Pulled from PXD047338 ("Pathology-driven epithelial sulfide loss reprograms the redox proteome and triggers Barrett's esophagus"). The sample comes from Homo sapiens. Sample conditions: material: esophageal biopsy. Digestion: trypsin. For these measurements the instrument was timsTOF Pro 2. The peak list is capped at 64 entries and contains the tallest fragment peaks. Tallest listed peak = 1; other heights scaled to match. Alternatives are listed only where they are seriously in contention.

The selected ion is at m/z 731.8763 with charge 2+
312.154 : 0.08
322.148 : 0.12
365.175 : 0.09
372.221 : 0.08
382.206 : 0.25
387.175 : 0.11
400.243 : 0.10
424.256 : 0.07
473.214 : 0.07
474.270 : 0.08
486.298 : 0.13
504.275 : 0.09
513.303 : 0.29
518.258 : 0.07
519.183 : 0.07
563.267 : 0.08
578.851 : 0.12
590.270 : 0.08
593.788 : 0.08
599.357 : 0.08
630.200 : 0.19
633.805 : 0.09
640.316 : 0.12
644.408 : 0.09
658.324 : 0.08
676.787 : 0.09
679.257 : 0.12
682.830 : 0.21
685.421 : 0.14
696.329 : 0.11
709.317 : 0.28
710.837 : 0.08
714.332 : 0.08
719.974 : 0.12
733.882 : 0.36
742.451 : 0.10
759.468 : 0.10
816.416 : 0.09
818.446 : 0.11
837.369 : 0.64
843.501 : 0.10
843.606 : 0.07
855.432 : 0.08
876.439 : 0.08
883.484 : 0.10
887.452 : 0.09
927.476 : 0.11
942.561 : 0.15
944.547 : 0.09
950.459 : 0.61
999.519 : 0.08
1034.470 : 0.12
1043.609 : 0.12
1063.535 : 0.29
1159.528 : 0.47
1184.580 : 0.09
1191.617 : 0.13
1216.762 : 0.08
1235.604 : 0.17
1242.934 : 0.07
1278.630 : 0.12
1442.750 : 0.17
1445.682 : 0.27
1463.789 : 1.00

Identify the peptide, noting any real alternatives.
AISQILQESAM[Oxidation]QK
Estimated probability: 99%

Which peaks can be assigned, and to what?
382.206 = b4-H2O | 513.303 = b5 | 709.317 = y6 | 837.369 = y7 | 883.484 = b8 | 950.459 = y8 | 1063.535 = y9 | 1191.617 = y10 | 1278.630 = y11

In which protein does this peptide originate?
E3 ubiquitin-protein ligase LRSAM1 (LRSAM1, Q6UWE0), residues 442 to 454.